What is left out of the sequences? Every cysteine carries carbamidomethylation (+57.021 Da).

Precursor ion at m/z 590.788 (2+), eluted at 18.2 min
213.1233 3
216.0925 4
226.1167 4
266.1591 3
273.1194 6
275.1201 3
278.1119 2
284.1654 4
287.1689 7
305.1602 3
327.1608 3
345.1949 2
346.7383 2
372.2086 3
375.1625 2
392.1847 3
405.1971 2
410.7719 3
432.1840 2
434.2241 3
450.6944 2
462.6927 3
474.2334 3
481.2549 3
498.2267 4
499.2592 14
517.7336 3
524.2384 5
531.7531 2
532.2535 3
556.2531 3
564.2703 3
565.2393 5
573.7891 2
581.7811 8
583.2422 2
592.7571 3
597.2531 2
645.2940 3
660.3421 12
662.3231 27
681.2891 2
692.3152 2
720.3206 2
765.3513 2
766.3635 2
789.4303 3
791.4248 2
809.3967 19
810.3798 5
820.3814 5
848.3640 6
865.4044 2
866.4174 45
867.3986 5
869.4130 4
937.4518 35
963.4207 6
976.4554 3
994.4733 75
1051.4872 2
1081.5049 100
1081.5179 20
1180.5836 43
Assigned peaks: 499.2592 (y4), 662.3231 (y5), 809.3967 (y6), 405.1971 (y6²⁺), 866.4174 (y7), 937.4518 (y8), 994.4733 (y9), 1081.5049 (y10), 517.7336 (b10²⁺), 266.1591 (y2-H2O), 481.2549 (y4-H2O), 645.2940 (y5-NH3), 976.4554 (y9-H2O), 532.2535 (y10-H2O²⁺), 226.1167 (b3-H2O), 581.7811 (precursor-H2O²⁺), 273.1194 (internal SGAG), 278.1119 (internal YN)
Top hit: VSGAGFYNTHK
Chance of being right: 99%
Next best: none
Modifications: none; Calculated mass: 1179.5673 Da; Intensity explained: 62%; Bond coverage: 8 of 10; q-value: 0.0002; Protein match: site-specific DNA-methyltransferase (adenine-specific) (CCNA_00656, A0A0H3C6A9); Order taken from the database: N8-H10

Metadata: Organism(s): Caulobacter vibrioides NA1000. Sample details: strain: NA1000; medium: PYE. The proteins were cleaved with trypsin. For these measurements the instrument was timsTOF Pro.